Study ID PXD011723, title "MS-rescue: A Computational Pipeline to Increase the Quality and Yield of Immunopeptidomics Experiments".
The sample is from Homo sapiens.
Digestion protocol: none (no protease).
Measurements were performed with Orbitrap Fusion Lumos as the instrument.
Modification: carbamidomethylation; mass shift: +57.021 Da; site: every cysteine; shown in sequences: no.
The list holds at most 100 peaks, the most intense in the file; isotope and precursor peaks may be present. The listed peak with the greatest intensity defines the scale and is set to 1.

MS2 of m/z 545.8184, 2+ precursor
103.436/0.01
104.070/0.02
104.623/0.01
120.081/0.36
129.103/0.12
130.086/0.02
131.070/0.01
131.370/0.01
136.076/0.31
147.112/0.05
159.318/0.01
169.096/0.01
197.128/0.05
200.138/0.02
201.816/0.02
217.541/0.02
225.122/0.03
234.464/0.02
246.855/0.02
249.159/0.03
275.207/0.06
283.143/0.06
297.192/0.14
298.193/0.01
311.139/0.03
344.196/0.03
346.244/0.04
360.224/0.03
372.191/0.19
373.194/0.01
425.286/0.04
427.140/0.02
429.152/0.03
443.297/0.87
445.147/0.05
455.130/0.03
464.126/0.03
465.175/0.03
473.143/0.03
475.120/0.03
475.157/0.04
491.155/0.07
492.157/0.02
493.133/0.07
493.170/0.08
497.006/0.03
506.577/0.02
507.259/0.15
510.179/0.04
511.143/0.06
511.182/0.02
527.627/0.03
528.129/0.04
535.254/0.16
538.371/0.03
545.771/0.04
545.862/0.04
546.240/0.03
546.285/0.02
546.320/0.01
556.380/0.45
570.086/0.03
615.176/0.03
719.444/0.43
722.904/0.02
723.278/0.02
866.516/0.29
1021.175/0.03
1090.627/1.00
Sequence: (pyro)-QLFYLPAKK - 99%
Mods: cyclisation to pyroglutamate on the N-terminus | Molecular formula: C55H83N11O12 | Cleavages seen: 7 of 8 | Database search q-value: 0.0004 | Taxon: Homo sapiens
Peak assignments: 147.11 = y1+, 275.21 = y2+, 346.24 = y3+, 443.30 = y4+, 556.38 = y5+, 719.44 = y6+, 360.22 = y6++, 866.52 = y7+, 225.12 = b2+, 372.19 = b3+, 535.25 = b4+, 129.10 = y1-H2O+, 130.09 = y1-NH3+, 425.29 = y4-H2O+, 197.13 = a2+, 344.20 = a3+, 507.26 = a4+, 1090.63 = precursor+, 169.10 = int PA, 200.14 = int AK, 283.14 = int FY-CO, 297.19 = int PAK, 311.14 = int FY, 120.08 = imm F, 136.08 = imm Y, 298.19 = int PAK isotope, 373.19 = b3+ isotope